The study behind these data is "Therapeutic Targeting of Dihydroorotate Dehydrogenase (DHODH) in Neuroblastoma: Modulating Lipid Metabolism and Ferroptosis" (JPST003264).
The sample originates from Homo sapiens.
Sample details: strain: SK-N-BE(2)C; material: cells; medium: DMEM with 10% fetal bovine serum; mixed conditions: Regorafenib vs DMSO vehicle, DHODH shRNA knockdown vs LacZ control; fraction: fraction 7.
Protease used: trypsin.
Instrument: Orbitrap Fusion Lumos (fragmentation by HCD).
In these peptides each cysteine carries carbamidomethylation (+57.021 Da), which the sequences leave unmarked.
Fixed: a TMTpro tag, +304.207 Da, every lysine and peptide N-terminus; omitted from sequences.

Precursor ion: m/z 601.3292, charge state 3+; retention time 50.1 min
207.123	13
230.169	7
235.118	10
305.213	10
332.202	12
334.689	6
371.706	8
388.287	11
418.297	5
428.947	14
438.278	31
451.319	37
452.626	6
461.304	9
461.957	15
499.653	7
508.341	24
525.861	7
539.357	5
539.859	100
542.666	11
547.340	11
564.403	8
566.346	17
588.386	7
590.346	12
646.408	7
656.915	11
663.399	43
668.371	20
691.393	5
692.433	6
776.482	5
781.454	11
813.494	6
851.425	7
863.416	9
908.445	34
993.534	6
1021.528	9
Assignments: 451.319 = y(1) | 508.341 = y(2) | 668.371 = y(3) | 334.689 = y(3)^2 | 781.454 = y(4) | 461.304 = b(2) | 590.346 = b(3) | 691.393 = b(4) | 851.425 = b(5) | 908.445 = b(6) | 1021.528 = b(7) | 663.399 = a(4) | 993.534 = a(7) | 305.213 = intact tag
First choice: GVETCGILCGK - confident
Modified residues: only the fixed ones
Monoisotopic mass: 1800.9723 Da
Precursor mass error: -3.6 ppm
Intensity explained: 40%
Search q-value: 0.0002
From protein: STAM-binding protein (STAMBP, O95630)
Measured neutral mass: 1800.966 Da
Residues whose order the peaks leave open: G1-V2